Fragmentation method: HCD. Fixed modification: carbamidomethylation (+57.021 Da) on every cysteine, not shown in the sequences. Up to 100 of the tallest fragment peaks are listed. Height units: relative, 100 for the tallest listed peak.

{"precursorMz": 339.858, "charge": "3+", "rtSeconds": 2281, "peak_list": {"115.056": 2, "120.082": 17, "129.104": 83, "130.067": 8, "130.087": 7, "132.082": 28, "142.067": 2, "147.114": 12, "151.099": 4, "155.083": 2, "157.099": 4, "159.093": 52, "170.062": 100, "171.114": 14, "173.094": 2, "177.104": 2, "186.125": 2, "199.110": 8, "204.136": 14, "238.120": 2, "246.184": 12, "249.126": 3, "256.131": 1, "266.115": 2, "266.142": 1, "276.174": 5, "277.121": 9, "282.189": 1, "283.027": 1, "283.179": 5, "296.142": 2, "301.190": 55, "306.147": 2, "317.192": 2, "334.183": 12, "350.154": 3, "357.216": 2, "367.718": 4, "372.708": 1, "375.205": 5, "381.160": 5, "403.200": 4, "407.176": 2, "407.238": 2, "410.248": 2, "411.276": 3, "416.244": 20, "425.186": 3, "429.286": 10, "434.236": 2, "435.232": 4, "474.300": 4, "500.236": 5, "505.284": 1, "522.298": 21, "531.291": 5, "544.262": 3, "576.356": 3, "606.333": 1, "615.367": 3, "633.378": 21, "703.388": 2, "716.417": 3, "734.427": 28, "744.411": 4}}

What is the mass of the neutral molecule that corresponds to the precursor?
With 1.00728 as the proton mass, (m/z − 1.00728) × 3 = 1016.552 Da.

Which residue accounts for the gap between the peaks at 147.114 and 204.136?
Observed 57.022, residue mass 57.021, matched to glycine (G).

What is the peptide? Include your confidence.
* WPTGFKPGK (confident, 99%)

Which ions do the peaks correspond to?
| m/z | ion |
|---|---|
| 129.104 | y(1)-H2O |
| 301.190 | y(3) |
| 159.093 | immonium W |
| 734.427 | y(7) |
| 633.378 | y(6) |
| 416.244 | y(8)(2+) |
| 120.082 | immonium F |
| 171.114 | int PT-CO |
| 204.136 | y(2) |
| 334.183 | precursor-NH3(3+) |
| 147.114 | y(1) |
| 429.286 | y(4) |
| 199.110 | int PT |
| 130.087 | y(1)-NH3 |
| 276.174 | int FK |
| 283.179 | y(3)-H2O |
| 151.099 | y(3)(2+) |
| 367.718 | y(7)(2+) |
| 403.200 | int PTGF |
| 716.417 | y(7)-H2O |
| 576.356 | y(5) |
| 411.276 | y(4)-H2O |
| 186.125 | y(2)-H2O |
| 238.120 | int PTG-H2O |
| 306.147 | int TGF |
| 407.238 | y(8)-H2O(2+) |
| 317.192 | y(6)(2+) |
| 155.083 | int PG |
| 256.131 | int PTG |